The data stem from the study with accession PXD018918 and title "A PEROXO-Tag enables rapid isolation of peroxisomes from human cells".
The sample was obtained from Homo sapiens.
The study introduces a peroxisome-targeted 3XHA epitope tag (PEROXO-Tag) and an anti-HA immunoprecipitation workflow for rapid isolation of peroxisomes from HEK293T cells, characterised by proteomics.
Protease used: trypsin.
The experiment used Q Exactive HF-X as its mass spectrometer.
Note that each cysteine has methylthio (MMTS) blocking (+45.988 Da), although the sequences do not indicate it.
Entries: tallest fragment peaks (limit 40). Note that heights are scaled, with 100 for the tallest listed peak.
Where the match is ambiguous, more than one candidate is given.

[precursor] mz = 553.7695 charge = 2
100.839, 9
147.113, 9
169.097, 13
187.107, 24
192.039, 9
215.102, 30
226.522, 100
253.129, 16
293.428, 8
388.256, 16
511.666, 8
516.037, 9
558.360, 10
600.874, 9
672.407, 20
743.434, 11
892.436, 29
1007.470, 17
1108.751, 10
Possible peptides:
1. VDCANGIGALK | 99%
Chemical formula: C45H79N13O15S2
Monoisotopic mass: 1105.5260 Da
Error: -1.4 ppm
Explained intensity: 46%
Backbone bonds with an ion: 7 of 10
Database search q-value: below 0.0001
Species: Homo sapiens
Observed mass: 1105.524 Da
Order not shown by the fragments: G6-I7, G8-L10
Peak labels:
100.839, 9 [none]
147.113, 9 [y1]
169.097, 13 [none]
187.107, 24 [a2]
192.039, 9 [none]
215.102, 30 [b2]
226.522, 100 [none]
253.129, 16 [none]
293.428, 8 [none]
388.256, 16 [y4]
511.666, 8 [none]
516.037, 9 [none]
558.360, 10 [y6]
600.874, 9 [none]
672.407, 20 [y7]
743.434, 11 [y8]
892.436, 29 [y9]
1007.470, 17 [y10]
1108.751, 10 [none]